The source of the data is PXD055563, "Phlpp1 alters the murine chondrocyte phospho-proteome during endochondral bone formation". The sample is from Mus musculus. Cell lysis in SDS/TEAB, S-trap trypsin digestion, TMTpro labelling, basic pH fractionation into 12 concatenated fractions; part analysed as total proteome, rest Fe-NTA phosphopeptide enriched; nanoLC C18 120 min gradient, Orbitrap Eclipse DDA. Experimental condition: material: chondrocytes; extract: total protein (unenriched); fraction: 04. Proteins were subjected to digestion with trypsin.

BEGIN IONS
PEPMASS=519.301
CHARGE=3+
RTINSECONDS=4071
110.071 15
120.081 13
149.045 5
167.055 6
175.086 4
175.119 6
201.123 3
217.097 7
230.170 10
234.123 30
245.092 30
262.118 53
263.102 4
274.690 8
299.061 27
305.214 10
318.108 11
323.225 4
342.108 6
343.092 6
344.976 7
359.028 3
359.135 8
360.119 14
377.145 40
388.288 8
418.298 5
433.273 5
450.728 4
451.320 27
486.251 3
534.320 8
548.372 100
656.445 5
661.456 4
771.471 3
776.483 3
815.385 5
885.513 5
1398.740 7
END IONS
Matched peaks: 110.071 immonium H, 175.119 y1, 305.214 whole tag, 433.273 b2, 450.728 b6^2, 486.251 b7^2, 534.320 b3, 656.445 y6, 771.471 y7, 885.513 y8
Match: (tmtpro)-GATHNDALAILR (probable, 90%)
Modifications: a TMTpro tag on the N-terminus; Elemental formula: C61[13C]7H115N19[15N]2O20; Cleavages seen: 7 of 11; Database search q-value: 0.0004; Protein's organism: Mus musculus; Precursor neutral mass: 1554.881 Da; Order not shown by the fragments: G1-A2, L8-L11